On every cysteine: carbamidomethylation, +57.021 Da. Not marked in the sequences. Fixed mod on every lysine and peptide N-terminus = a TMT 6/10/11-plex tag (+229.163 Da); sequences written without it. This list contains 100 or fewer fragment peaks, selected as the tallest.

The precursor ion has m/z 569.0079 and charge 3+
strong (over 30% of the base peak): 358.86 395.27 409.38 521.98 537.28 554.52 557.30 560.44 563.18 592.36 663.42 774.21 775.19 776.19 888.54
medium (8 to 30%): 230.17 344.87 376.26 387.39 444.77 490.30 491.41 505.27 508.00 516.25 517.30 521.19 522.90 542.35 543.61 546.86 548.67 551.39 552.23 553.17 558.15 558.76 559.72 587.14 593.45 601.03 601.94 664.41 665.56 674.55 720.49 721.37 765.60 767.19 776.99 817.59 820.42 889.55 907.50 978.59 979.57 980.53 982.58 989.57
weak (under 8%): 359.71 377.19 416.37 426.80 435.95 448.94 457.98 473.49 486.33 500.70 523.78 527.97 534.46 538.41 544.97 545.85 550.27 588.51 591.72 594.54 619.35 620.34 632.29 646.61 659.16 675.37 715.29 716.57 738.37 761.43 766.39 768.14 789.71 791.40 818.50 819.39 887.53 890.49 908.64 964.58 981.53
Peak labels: 409.38: b3²⁺, 521.98: b5²⁺, 563.18: precursor-H2O³⁺, 358.86: b2²⁺, 557.30: b6²⁺, 888.54: y6, 663.42: y4, 592.36: y3, 444.77: y6²⁺, 665.56: b8²⁺, 376.26: y1, 817.59: b3, 601.03: b7²⁺, 505.27: y2, 664.41: y4 iso1, 889.55: y6 iso1, 593.45: y3 iso1, 989.57: y7, 791.40: y5, 716.57: b2, 377.19: y1 iso1, 818.50: b3 iso1, 457.98: b4²⁺
Proposed sequence: KETPQASEK (99%)
Formula: C66[13C]12H132N15[15N]3O23; Precursor error: -0.4 ppm; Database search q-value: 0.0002; Protein's organism: Homo sapiens; Residues the ladder does not order: K1-E2

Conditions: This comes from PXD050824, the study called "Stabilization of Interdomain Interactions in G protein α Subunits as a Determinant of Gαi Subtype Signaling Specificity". The sample material stems from Homo sapiens. On-bead tryptic digestion of proximity-labeled proteins, TMT 11-plex labeling, high-pH reversed-phase fractionation into eight fractions; nanoLC C18 50 cm, Orbitrap Fusion with multinotch SPS-MS3 quantitation. The proteins underwent trypsin digestion. Recorded with CID fragmentation (instrument: Orbitrap Fusion). The fragment scans are low resolution (about ±0.5 m/z).